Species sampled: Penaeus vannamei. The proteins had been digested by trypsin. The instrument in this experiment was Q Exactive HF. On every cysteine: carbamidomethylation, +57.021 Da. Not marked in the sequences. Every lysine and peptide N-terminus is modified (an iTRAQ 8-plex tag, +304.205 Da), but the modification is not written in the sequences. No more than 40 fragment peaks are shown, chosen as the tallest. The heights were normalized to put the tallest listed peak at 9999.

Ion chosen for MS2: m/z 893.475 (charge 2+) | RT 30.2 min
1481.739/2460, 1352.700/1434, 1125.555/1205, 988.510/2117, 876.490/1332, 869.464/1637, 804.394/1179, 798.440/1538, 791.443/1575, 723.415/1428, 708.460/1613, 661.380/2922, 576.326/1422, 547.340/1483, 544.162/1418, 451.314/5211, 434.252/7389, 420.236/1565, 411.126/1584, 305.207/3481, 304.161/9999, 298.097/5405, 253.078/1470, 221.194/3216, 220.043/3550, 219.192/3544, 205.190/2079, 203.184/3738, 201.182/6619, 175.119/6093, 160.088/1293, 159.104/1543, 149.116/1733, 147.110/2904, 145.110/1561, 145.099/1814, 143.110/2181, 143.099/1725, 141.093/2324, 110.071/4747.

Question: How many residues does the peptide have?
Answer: It has 14 residues.

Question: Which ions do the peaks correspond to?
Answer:
- 304.161: y2
- 434.252: b1
- 175.119: y1
- 110.071: Imm-H
- 661.380: b3
- 988.510: y10
- 869.464: b5
- 798.440: b4
- 547.340: b2
- 1352.700: y13
- 1125.555: y11
- 804.394: y8

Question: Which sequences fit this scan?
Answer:
* EINHAIAGVGTN(deam)ER (95%)

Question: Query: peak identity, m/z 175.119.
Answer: You are looking at y1 at m/z 175.119, which corresponds to the last residue (R), charge 1+.

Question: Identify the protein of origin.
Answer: Annexin (C7M84_020853, A0A3R7QA34), residues 98 to 111.

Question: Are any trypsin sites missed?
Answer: Missed cleavages: none.

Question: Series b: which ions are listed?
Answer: b1, b2, b3, b4 and b5.